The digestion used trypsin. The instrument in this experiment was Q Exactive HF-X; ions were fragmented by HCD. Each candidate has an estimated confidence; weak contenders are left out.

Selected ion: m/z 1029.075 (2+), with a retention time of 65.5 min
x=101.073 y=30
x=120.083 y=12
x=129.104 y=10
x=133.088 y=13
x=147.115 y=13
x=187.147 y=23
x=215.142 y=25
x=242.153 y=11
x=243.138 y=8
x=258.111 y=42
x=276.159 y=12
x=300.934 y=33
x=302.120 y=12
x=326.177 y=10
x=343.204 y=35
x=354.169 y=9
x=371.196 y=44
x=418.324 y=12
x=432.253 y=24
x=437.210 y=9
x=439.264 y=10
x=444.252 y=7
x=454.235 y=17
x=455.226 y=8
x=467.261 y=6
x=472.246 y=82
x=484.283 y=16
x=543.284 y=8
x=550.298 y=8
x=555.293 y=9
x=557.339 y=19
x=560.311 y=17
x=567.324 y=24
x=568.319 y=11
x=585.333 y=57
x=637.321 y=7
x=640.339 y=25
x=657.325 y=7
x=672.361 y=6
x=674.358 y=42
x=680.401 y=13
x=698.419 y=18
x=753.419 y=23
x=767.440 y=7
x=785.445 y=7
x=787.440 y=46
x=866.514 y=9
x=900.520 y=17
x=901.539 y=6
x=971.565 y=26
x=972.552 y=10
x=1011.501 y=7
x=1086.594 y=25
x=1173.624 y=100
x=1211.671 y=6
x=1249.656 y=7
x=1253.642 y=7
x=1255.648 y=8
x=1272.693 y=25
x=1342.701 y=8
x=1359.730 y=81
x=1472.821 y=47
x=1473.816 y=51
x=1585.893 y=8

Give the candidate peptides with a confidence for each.
TLQEIISVSDAILNQGVEK
Match probability: 0.99

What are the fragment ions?
ion	m/z
imm(Q)	101.073
y1-H2O	129.104
y1	147.115
a2	187.147
b2	215.142
internal LQ	242.153
internal EI	243.138
internal QE	258.111
y2	276.159
b3-NH3	326.177
b3	343.204
internal LQE	371.196
y4	432.253
a4	444.252
b4-H2O	454.235
b4-NH3	455.226
b4	472.246
internal LQEI	484.283
y5-NH3	543.284
a5	557.339
y5	560.311
b5-H2O	567.324
b5	585.333
y6-NH3	657.325
y6	674.358
b6-H2O	680.401
b6	698.419
b7-H2O	767.440
b7	785.445
y7	787.440
b8-H2O	866.514
y8	900.520
y9	971.565
y10	1086.594
y11	1173.624
y12	1272.693
y13-NH3	1342.701
y13	1359.730
y14	1472.821
y14 isotope	1473.816
y15	1585.893

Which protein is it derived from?
Replication restart protein PriA (priA, A0A9Q3SYB9, Leuconostoc gasicomitatum), residues 224 to 242.

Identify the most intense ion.
At m/z 1173.624 the ion is y11, which denotes the last 11 residues (SDAILNQGVEK), charge 1+.

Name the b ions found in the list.
b2, b3, b4, b5, b6 and b7.